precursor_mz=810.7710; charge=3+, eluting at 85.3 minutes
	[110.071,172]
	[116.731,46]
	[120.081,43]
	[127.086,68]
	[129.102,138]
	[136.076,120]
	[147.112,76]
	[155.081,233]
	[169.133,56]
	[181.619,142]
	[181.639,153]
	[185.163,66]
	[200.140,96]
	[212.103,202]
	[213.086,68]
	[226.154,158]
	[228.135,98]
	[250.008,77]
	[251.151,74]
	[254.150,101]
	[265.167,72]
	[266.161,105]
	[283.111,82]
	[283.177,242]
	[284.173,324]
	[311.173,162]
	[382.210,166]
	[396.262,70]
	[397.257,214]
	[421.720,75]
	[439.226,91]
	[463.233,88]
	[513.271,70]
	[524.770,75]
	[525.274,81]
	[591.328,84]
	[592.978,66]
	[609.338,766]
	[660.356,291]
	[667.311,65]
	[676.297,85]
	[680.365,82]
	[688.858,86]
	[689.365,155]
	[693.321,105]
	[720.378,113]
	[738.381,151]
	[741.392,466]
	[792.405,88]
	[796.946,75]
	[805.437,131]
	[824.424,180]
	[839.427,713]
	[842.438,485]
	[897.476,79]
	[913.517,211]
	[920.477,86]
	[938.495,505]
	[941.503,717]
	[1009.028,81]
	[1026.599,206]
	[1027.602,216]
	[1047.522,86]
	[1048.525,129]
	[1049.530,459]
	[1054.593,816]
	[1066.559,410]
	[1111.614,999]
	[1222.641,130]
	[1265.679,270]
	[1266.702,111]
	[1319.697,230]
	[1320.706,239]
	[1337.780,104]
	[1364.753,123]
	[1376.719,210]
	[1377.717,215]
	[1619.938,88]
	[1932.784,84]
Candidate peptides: {"LRNELDTVLGPGVQVTEPDLHK": "low, 50%", "LRNEIDTVLGPGVQVTEPDLHK": "low, 50%"}
Interpreted peaks for the first candidate: 147.112 = y1, 284.173 = y2, 397.257 = y3, 609.338 = y5, 738.381 = y6, 839.427 = y7, 938.495 = y8, 1066.559 = y9, 1222.641 = y11, 1319.697 = y12, 660.356 = y12(2+), 1376.719 = y13, 688.858 = y13(2+), 513.271 = b4, 741.392 = b6, 842.438 = b7, 421.720 = b7(2+), 941.503 = b8, 1054.593 = b9, 1111.614 = b10, 1265.679 = b12, 1364.753 = b13, 129.102 = y1-H2O, 266.161 = y2-H2O, 591.328 = y5-H2O, 720.378 = y6-H2O, 920.477 = y8-H2O, 1049.530 = y9-NH3, 524.770 = y9-H2O(2+), 525.274 = y9-NH3(2+), 127.086 = b2-NH3(2+), 824.424 = b7-H2O, 1009.028 = b19-NH3(2+), 913.517 = a8, 1026.599 = a9, 155.081 = internal GP, 200.140 = internal VQ-CO, 212.103 = internal GPG, 213.086 = internal PD, 228.135 = internal VQ, 251.151 = internal LH, 254.150 = internal PGV, 311.173 = internal GPGV, 382.210 = internal PGVQ, 463.233 = internal PDLH, 110.071 = H immonium, 1027.602 = a9 iso1, 1320.706 = y12 iso1, 1377.717 = y13 iso1

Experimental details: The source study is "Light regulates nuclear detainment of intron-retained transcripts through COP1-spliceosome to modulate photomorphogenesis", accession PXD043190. Sample from Arabidopsis thaliana. The digestion used trypsin. For these measurements the instrument was Orbitrap Fusion and fragmentation was done by HCD.